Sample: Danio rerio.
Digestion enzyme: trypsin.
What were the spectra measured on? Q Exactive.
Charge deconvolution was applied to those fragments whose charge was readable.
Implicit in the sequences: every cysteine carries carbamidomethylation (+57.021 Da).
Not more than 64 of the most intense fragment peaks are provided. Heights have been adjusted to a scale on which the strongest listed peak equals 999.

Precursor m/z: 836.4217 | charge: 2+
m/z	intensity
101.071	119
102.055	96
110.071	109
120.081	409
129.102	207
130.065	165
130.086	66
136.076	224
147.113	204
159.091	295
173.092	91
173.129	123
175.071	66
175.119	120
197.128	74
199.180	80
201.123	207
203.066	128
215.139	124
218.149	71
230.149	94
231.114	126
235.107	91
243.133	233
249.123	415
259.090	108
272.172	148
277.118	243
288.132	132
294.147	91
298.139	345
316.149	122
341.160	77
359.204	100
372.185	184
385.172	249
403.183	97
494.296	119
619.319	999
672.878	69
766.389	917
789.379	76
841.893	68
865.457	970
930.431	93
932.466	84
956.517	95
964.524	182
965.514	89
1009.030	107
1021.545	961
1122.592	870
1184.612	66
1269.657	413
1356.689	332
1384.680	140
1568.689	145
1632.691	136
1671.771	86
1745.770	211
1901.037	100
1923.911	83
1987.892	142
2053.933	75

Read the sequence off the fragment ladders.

With m/z 836.4217 and charge 2+, the precursor has a neutral mass of 1670.829 Da.

With water plus a proton (19.018) as the starting point, the y ladder from the C-terminus reads:
y1 175.119: +156.101 = R
y2 272.172: +97.053 = P
y3 359.204: +87.032 = S
y5 619.319: +260.115 = a gap that could be L/I + M(+15.99), or P + Y
y6 766.389: +147.070 = F
y7 865.457: +99.068 = V
y8 964.524: +99.067 = V
y9 1021.545: +57.021 = G
y10 1122.592: +101.047 = T
y11 1269.657: +147.065 = F
y12 1356.689: +87.032 = S
Delta mass, final y ion to intact peptide (MH+): 315.15 = an unread stretch

b ions, from the N-terminus, starting at a proton (1.007):
b2 203.066: +202.059 = a gap that could be A + M, or D + S
b3 316.149: +113.083 = L/I
b4 403.183: +87.034 = S

So far the sequence reads <gap 202.059>LSFTGVVF<gap 260.115>SPR, with masses in place of the unread parts. L stands for leucine or isoleucine, which have the same mass.

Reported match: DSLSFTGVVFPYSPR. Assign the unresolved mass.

DS weighs 202.059, for the gap of 202.059.
PY weighs 260.116, for the gap of 260.115.
Its calculated mass is 1670.830 Da, and the precursor gives 1670.829.

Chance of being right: 99%
Assigned peaks:
  175.119 y1+
  272.172 y2+
  359.204 y3+
  619.319 y5+
  766.389 y6+
  865.457 y7+
  964.524 y8+
  1021.545 y9+
  1122.592 y10+
  1269.657 y11+
  1356.689 y12+
  203.066 b2+
  316.149 b3+
  403.183 b4+
  298.139 b3-H2O+
  385.172 b4-H2O+
  789.379 b8-H2O+
  175.071 a2+
  173.129 SL-CO internal
  201.123 SL internal
  231.114 FT-H2O internal
  235.107 SF internal
  249.123 FT internal
  120.081 imm. F
  136.076 imm. Y